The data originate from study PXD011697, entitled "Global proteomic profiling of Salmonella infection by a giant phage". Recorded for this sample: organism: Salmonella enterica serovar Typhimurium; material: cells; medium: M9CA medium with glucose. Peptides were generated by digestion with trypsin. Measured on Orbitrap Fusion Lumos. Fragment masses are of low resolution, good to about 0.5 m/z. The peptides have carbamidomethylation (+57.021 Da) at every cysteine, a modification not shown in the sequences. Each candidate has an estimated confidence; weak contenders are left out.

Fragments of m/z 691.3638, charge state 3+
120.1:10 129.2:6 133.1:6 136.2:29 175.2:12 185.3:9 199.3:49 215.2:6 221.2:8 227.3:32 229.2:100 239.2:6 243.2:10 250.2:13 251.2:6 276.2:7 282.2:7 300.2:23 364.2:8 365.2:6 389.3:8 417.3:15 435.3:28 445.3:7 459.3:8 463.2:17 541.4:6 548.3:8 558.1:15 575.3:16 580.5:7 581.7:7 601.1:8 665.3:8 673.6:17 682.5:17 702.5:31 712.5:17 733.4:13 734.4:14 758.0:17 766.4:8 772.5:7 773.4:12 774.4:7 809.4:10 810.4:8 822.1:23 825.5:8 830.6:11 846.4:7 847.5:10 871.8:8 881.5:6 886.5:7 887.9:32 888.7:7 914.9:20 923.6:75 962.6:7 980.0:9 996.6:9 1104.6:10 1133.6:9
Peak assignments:
175.2 y1
199.3 a2
227.3 b2
276.2 y2
389.3 y3
541.4 b5
575.3 y4
601.1 y9-H2O^2+
702.5 y11^2+
712.5 y5
766.4 y12^2+
825.5 y6
830.6 y13^2+
887.9 y14^2+
923.6 y15^2+
962.6 y7
980.0 y16^2+
Candidates:
  LLADQQGQQQHLHWLTR (high)
Modified residues: none; Formula: C91H142N30O26; Precursor mass error: -0.8 ppm; Backbone bonds with an ion: 13 of 16; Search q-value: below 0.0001; Observed mass: 2071.070 Da; Order not fixed by the main ion series: G7-Q10